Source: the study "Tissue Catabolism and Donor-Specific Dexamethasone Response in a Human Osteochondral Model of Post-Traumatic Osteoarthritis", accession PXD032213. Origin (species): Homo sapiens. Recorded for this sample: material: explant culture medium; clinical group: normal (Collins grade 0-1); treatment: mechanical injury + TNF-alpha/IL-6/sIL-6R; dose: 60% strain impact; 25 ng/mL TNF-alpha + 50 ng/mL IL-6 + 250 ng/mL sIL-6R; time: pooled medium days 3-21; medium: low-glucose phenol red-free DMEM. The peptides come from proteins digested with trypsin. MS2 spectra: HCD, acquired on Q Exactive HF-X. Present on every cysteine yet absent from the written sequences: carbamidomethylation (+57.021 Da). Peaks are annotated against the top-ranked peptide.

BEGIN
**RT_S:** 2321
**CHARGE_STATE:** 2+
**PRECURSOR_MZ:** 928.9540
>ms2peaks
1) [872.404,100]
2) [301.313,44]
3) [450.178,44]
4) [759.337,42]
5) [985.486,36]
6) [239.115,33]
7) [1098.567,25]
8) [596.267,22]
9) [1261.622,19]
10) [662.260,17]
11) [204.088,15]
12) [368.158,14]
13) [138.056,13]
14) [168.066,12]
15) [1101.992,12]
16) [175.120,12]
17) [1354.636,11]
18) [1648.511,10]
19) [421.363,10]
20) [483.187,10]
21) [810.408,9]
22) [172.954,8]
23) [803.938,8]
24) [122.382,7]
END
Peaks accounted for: 175.120 -> y1 +R, 450.178 -> y3 +CD, 662.260 -> y5 +PN[Deamidated], 1098.567 -> y9, 1261.622 -> y10 +Y, 239.115 -> b2 +TH, 368.158 -> b3 +E, 483.187 -> b4 +D, 596.267 -> b5 +L, 759.337 -> b6 +Y, 872.404 -> b7 +I
Sequence: THEDLYIIPIPN[Deamidated]CDR [99%]
PTMs: deamidation on N12
Chemical formula: C81H125N21O27S
Mass error: +8.6 ppm
Bond coverage: 9 of 14
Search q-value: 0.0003
Species: Homo sapiens
Precursor neutral mass: 1855.893 Da